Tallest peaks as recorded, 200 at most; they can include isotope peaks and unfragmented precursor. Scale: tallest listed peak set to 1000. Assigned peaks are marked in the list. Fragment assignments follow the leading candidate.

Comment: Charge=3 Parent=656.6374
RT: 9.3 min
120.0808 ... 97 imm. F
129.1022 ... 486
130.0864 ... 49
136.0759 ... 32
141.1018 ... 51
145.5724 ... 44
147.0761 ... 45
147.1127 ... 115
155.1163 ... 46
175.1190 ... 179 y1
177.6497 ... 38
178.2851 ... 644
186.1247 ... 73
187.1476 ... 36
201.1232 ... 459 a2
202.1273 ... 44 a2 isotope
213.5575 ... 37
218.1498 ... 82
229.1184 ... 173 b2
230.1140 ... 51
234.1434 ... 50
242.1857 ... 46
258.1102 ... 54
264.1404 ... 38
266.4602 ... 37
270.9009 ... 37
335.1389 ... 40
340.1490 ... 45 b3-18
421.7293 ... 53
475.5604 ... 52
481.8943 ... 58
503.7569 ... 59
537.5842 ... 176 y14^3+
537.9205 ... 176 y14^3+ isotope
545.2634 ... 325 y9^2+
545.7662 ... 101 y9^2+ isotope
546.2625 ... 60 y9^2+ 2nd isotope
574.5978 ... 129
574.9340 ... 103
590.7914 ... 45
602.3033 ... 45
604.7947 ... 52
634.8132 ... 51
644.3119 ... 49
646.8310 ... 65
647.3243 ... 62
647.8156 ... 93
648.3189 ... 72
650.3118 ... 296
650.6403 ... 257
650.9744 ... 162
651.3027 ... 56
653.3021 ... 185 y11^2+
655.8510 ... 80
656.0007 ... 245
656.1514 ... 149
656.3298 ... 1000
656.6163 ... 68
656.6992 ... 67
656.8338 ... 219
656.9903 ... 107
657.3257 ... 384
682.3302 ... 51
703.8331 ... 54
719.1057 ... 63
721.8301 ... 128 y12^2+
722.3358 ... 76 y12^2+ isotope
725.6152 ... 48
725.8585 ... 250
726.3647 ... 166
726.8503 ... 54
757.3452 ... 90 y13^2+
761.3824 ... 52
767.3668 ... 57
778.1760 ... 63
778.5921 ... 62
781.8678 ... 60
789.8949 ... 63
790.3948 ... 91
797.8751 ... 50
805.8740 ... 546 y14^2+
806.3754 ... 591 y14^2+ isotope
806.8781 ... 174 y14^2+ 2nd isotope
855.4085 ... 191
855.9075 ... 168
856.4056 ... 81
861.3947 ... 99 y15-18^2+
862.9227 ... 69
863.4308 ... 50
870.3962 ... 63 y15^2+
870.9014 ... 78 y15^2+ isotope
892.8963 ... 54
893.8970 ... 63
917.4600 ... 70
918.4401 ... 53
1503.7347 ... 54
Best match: DLEPAHTDSRDQSFGHR, high
Mods: none
Calculated mass: 1966.8882 Da
Backbone bonds with an ion: 7 of 16
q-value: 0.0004
From protein: SURP and G-patch domain-containing protein 2 (Sugp2, Q8CH09)
Position in protein: 107-123
Species: Mus musculus
Neutral mass: 1966.890 Da

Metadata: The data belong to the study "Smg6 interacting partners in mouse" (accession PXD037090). organism=Mus musculus. The study asks how the NMD endonuclease SMG6 acts in male germ cells and whether it links to the chromatoid body and the piRNA pathway. Testis lysates from adult mice were immunoprecipitated with anti-SMG6, anti-SMG7 or rabbit IgG control, and the bound proteins were identified by mass spectrometry. The peptides come from proteins digested with trypsin. Setup: LTQ Orbitrap Elite, HCD.